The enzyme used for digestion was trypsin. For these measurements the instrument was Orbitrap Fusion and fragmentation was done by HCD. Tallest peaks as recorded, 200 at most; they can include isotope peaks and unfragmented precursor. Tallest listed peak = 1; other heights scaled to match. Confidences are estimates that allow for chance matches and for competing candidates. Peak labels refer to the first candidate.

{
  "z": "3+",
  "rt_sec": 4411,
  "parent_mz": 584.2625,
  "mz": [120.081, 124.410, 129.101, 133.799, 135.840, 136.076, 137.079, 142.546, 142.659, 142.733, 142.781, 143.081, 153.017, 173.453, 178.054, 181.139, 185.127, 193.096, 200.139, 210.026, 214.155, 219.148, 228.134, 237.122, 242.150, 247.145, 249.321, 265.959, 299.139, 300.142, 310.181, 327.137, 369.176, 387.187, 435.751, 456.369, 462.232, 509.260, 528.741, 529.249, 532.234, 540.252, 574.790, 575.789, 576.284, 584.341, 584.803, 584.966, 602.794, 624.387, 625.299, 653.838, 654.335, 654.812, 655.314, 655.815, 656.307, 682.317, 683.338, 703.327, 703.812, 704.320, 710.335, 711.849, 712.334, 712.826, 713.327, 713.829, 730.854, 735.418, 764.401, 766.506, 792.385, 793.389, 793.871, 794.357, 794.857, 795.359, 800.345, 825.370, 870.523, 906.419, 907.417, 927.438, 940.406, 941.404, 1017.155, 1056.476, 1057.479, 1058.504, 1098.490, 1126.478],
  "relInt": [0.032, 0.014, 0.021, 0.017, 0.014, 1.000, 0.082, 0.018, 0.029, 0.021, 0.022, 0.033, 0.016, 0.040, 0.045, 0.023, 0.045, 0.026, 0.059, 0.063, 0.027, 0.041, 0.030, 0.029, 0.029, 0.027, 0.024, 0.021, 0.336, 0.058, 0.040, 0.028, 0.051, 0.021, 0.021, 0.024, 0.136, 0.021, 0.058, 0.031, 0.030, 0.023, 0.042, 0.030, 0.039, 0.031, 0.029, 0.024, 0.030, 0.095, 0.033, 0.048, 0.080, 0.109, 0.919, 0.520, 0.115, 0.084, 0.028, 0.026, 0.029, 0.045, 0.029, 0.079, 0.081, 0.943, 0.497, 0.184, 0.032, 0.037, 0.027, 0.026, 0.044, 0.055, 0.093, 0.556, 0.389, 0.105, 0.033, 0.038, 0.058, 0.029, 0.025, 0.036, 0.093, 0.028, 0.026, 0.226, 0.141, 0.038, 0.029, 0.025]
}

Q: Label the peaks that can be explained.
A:
136.076  immonium Y
712.826  y13^2+
655.314  y12^2+
794.357  y14^2+
655.815  y12^2+ iso1
713.327  y13^2+ iso1
794.857  y14^2+ iso1
299.139  a2
1056.476  y10
713.829  y13^2+ iso2
1057.479  y10 iso1
462.232  y4
795.359  y14^2+ iso2
682.317  y6
137.079  immonium Y iso1
300.142  a2 iso1
528.741  y10^2+
369.176  DSR[Label:13C(6)15N(4)] internal
704.320  y13-NH3^2+
185.127  y1
625.299  y5
703.812  y13-H2O^2+
1098.490  a10
242.150  y2
327.137  b2
1126.478  b10

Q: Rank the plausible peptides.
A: YYDSR[Label:13C(6)15N(4)]PGGYGYGYGR[Label:13C(6)15N(4)], probability 99%

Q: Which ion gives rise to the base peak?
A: m/z: 136.076 | Ion: immonium Y | Description: the immonium ion of tyrosine